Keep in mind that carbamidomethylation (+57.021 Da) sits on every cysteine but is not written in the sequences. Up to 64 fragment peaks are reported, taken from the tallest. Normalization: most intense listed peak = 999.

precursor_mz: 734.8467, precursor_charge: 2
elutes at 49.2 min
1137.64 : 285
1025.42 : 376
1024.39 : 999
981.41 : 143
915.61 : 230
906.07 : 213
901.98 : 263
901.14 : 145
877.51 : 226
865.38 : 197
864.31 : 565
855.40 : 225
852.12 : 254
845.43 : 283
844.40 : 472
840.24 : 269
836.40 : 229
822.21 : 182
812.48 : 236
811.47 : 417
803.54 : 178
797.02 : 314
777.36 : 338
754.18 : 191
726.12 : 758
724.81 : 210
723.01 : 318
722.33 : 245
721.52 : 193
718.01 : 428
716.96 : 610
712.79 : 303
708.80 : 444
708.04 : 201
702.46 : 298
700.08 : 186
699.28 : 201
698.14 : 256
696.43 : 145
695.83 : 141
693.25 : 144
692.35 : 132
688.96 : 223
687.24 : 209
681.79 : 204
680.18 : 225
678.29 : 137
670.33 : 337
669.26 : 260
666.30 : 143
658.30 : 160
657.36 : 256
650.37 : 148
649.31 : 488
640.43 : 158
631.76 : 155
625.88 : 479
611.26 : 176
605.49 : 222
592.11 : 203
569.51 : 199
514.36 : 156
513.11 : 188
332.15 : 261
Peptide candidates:
1. FALLCSQGCGEAR - confident, 99%
Error: +12.9 ppm; Matched intensity: 30%; Bond coverage: 7 of 12; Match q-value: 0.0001; Neutral mass: 1467.679 Da
Assignments: y6 = 649.31, y7 = 777.36, y8 = 864.31, y9 = 1024.39, y10 = 1137.64, y11++ = 625.88, b3 = 332.15, b6 = 692.35, b8 = 877.51, prec-H2O++ = 726.12, y6 13C = 650.37, y8 13C = 865.38, y9 13C = 1025.42

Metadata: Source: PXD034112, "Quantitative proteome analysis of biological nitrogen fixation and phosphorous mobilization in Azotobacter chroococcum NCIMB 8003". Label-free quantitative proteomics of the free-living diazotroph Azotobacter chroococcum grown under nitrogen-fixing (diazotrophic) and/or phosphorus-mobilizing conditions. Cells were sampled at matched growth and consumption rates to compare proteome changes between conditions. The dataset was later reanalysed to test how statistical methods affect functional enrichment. Experimental condition: organism: Azotobacter chroococcum; strain: NCIMB 8003; material: cells. The protease here was trypsin. Instrument: Orbitrap Fusion, CID. Expect fragment mass errors of up to 0.5 m/z.